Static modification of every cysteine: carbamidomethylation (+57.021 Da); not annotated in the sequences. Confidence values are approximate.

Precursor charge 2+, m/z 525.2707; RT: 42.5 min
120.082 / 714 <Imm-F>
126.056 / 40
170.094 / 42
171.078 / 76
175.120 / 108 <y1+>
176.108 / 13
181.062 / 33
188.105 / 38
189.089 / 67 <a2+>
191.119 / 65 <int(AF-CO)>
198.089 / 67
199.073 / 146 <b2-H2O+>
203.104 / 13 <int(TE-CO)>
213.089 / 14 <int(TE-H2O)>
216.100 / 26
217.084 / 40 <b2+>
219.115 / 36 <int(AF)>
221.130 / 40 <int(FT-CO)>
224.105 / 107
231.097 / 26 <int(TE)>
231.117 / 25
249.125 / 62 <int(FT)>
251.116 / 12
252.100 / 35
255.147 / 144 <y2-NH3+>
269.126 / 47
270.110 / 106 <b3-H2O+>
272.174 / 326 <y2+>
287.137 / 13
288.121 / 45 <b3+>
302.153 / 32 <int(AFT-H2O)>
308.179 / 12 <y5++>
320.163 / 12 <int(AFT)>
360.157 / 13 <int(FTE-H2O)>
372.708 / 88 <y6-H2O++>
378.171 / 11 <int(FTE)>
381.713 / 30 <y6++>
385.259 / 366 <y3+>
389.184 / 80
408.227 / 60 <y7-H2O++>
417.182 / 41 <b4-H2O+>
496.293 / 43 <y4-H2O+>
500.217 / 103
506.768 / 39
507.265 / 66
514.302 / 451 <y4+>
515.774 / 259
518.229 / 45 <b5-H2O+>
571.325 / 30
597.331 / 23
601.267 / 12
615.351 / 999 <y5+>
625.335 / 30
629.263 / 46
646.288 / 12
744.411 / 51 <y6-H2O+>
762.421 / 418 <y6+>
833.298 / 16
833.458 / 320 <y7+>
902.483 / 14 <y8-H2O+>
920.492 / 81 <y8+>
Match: Q[+0.9840]SAFTELPR
Confidence: 0.85
Other possibilities: QSAFTELPR isolated at M+1 [0.10]
Molecular formula: C46H72N12O16
Calculated monoisotopic mass: 1048.5189 Da
Mass error: +7.5 ppm
Bond coverage: 8 of 8
Protein match: Zinc finger protein 488 (ZNF488, Q96MN9)
Position in protein: 99-107
Species: Homo sapiens
Measured neutral mass: 1048.527 Da

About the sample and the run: Taxonomy: Homo sapiens. Protein cleavage by trypsin. For these spectra the fragmentation method was HCD.